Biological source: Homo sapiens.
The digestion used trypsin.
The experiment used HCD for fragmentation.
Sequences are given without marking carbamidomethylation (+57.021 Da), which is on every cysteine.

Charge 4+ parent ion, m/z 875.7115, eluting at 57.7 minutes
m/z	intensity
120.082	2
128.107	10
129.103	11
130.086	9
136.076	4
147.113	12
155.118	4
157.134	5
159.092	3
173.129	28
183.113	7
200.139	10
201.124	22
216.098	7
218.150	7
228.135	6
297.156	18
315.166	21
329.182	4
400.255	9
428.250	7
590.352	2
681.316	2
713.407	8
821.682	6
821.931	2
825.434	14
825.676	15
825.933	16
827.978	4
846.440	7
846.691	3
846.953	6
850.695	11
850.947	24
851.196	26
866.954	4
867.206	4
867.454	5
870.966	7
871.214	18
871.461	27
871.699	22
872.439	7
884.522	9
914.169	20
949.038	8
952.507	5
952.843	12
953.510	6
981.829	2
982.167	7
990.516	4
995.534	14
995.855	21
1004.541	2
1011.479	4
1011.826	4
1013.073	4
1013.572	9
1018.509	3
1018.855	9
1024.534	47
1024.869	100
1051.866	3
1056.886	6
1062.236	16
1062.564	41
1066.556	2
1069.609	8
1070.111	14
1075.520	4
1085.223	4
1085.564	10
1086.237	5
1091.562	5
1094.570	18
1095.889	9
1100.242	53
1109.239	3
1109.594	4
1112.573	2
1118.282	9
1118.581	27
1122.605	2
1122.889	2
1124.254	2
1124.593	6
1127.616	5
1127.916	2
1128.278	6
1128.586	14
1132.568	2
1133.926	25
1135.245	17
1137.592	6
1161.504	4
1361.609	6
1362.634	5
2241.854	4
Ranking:
#1 VTNLSEDTRETDLQELFRPFGSISRIYLAK selected as M+1 (confidence 70%)
#2 VTNLSEDTRETDLQ(deam)ELFRPFGSISRIYLAK (confidence 20%)
Source protein: Eukaryotic translation initiation factor 3 subunit G (EIF3G, O75821)
Ions assigned for the first candidate:
1024.869 → y26 3+ M+1
1100.242 → y28 3+
1024.534 → y26 3+
1062.564 → y27 3+ M+1
173.129 → a2
871.461 → parent-NH3 4+ M+1
851.196 → y29 4+ M+2
1133.926 → y29 3+
850.947 → y29 4+ M+1
201.124 → b2
315.166 → b3
914.169 → y23 3+
297.156 → b3-H2O
1094.570 → b28 3+
871.214 → parent-NH3 4+
1062.236 → y27 3+
825.434 → y28 4+
995.534 → y25 3+
1070.111 → y18 2+ M+1
147.113 → y1
952.843 → y24 3+ M+1
129.103 → y1-H2O
850.695 → y29 4+
200.139 → y2-H2O
884.522 → y15 2+
400.255 → a4
130.086 → y1-NH3
1013.572 → y17 2+ M+1
1069.609 → y18 2+
713.407 → y18 3+
949.038 → y16 2+
183.113 → b2-H2O
870.966 → parent-H2O 4+
218.150 → y2
428.250 → b4
1361.609 → b12
1056.886 → b27 3+
952.507 → y24 3+
329.182 → int(TNL)
1013.073 → y17 2+
827.978 → y14 2+
136.076 → imm(Y)
1004.541 → y17-NH3 2+
120.082 → imm(F)
590.352 → y5-NH3
681.316 → b12 2+